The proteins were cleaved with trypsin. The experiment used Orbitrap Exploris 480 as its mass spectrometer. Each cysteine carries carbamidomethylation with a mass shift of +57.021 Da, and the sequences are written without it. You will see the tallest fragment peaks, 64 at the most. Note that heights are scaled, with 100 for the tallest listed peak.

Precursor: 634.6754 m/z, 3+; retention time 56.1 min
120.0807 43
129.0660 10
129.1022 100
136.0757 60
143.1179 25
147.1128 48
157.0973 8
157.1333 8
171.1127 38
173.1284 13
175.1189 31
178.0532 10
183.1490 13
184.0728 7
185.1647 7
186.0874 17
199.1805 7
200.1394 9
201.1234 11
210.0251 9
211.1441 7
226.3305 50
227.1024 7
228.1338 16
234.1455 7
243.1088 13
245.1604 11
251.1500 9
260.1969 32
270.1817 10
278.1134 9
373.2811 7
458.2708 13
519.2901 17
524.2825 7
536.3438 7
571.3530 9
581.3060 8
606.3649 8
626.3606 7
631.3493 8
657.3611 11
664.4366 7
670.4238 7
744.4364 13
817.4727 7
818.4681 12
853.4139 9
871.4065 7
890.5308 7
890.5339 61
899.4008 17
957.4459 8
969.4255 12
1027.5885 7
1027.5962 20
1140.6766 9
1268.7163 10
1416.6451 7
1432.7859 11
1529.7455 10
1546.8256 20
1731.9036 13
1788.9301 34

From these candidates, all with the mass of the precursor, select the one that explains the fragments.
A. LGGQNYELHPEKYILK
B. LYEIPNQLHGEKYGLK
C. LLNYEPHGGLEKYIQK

Option A, LGGQNYELHPEKYILK.

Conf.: very high, 99%
Marked peaks: 147.1128 (y1 +K), 260.1969 (y2 +L), 373.2811 (y3 +I), 536.3438 (y4 +Y), 664.4366 (y5 +K), 890.5339 (y7 +PE), 1027.5962 (y8 +H), 1140.6766 (y9 +L), 1432.7859 (y11 +YE), 1546.8256 (y12 +N), 1731.9036 (y14 +GQ), 1788.9301 (y15 +G), 171.1127 (b2 +LG), 228.1338 (b3 +G), 1529.7455 (b13), 129.1022 (y1-H2O), 626.3606 (y10-H2O 2+), 143.1179 (a2), 200.1394 (a3), 186.0874 (internal GQ), 227.1024 (internal PE), 243.1088 (internal QN), 251.1500 (internal LH), 278.1134 (internal NY), 631.3493 (internal PEKYI), 136.0757 (immonium Y)